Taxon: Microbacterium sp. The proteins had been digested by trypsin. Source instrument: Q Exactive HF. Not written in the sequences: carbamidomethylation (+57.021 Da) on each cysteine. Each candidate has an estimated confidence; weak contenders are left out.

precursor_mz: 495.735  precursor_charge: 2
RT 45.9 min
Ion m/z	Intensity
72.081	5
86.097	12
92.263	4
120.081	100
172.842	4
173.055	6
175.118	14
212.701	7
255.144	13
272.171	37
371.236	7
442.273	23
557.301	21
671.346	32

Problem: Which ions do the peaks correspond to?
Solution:
120.081 imm. F
272.171 y2
671.346 y6
442.273 y4
557.301 y5
175.118 y1
255.144 y2-NH3
371.236 y3
173.055 b2
72.081 imm. V

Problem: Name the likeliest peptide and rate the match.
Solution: DGFNDAVPR (99%)

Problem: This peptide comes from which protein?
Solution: ATP-dependent zinc metalloprotease FtsH (ftsH, A0ACD4B7K3, Microbacterium maritypicum), residues 100 to 108.

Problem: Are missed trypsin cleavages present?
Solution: Missed sites: 0.

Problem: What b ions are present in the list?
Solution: b2.